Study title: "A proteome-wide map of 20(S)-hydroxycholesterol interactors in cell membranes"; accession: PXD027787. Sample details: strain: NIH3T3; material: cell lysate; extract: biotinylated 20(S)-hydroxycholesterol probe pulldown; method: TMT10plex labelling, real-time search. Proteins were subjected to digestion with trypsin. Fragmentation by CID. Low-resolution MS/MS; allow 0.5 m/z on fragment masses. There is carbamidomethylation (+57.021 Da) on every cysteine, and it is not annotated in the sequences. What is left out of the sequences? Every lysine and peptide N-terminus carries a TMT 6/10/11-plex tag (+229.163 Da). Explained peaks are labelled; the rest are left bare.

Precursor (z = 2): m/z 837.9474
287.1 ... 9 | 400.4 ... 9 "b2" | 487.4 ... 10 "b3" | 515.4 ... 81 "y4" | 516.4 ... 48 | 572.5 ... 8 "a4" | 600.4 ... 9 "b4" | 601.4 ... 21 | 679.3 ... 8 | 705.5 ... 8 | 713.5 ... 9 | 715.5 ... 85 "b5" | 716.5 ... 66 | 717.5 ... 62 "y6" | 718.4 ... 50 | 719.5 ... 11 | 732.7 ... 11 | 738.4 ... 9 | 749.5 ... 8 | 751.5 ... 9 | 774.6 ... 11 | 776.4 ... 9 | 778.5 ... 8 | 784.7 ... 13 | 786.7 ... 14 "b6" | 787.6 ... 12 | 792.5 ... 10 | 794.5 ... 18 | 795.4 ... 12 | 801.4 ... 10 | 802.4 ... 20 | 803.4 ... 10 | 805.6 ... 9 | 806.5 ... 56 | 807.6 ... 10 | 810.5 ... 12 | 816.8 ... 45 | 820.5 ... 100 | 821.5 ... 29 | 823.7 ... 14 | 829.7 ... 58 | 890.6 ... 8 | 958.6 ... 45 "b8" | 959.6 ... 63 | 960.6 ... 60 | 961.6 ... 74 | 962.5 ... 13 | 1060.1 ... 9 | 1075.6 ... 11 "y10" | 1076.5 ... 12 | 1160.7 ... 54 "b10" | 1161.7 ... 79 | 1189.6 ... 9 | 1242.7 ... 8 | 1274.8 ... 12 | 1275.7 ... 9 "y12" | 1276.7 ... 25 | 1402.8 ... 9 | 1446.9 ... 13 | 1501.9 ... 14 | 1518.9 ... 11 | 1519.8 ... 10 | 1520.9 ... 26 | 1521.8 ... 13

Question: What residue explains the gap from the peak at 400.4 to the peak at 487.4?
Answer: The step is 87.0; serine (S) has residue mass 87.0 and matches it.

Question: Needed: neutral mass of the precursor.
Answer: 1673.880 Da, obtained as 2 × (m/z − 1.00728).

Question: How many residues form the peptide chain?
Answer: It contains 14 residues.

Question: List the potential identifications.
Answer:
* GLSLDAGDSDLQVR, 99%

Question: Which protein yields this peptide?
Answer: Carbohydrate sulfotransferase 14 (Chst14, Q80V53), residues 92 to 105.